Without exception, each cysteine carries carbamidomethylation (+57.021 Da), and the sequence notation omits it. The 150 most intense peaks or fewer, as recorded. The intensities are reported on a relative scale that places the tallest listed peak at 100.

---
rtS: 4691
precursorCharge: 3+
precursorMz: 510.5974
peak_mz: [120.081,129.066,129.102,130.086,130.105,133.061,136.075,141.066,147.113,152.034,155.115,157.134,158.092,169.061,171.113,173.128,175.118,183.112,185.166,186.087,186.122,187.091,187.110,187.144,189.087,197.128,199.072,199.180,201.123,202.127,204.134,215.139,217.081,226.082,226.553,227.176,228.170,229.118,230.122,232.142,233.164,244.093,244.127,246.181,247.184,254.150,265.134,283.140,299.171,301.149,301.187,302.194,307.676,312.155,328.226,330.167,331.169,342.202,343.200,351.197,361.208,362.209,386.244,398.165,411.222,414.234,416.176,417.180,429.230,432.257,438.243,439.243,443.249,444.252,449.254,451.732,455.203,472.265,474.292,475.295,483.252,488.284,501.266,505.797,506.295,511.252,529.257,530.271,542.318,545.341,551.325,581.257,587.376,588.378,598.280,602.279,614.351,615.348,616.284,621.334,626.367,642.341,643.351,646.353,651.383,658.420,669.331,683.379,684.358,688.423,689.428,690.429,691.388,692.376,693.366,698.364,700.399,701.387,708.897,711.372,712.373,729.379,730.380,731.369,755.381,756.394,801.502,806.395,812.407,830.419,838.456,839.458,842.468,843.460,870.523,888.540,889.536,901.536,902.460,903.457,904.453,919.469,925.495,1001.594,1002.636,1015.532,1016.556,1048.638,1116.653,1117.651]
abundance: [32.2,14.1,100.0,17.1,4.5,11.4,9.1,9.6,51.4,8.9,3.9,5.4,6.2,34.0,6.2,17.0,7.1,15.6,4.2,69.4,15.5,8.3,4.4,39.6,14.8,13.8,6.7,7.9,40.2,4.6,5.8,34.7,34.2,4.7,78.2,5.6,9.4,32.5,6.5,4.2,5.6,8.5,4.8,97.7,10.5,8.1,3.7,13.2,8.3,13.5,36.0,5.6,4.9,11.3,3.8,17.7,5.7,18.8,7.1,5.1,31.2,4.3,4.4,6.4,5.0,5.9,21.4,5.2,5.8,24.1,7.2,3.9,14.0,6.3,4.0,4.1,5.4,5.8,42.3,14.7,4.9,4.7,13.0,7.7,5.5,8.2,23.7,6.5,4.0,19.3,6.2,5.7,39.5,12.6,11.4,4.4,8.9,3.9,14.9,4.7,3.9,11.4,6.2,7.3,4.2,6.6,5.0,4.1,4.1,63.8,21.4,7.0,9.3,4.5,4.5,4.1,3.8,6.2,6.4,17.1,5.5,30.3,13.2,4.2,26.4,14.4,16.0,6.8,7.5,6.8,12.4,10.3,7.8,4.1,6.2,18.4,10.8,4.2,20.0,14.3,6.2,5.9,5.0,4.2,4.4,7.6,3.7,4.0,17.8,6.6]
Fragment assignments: 120.081 is Imm-F; 129.102 is y1-18; 130.086 is y1-17; 130.105 is y1-18 13C; 147.113 is y1; 158.092 is a2; 169.061 is b2-17; 186.087 is b2; 186.122 is y2-18; 187.091 is b2 13C; 187.110 is y2-17; 204.134 is y2; 299.171 is b3; 301.187 is y3; 302.194 is y3 13C; 438.243 is y4; 439.243 is y4 13C; 451.732 is y8^2; 551.325 is y5; 691.388 is y7-64; 698.364 is y6; 755.381 is y7; 838.456 is y8-64; 839.458 is y8-64 13C; 902.460 is y8; 903.457 is y8 13C; 904.453 is y8 13C2; 1015.532 is y9
Assignment: GQISELFGM[Oxidation]IHPGK
Probability correct: 99%
Mods: oxidation on M9; Calculated monoisotopic mass: 1528.7708 Da; Precursor error: -0.3 ppm; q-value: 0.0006; Species: Fervidobacterium pennivorans; Order not fixed by the main ion series: G1-Q2, S4-E5
Another precursor seems to contribute: LDGKDISLTLLDVK (3+, m/z 510.63): 229.118 is b2; 246.181 is y2; 361.208 is y3; 414.234 is b4; 474.292 is y4; 529.257 is b5; 587.376 is y5; 642.341 is b6; 688.423 is y6; 729.379 is b7; 801.502 is y7; 888.540 is y8; 1116.653 is y10

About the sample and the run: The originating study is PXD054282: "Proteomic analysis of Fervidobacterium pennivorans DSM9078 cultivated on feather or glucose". The sample analysed here came from Fervidobacterium pennivorans DSM 9078. Sample conditions: strain: DSM 9078; genome: CP003260. The protease here was trypsin. The measurements were made on Orbitrap Exploris 480.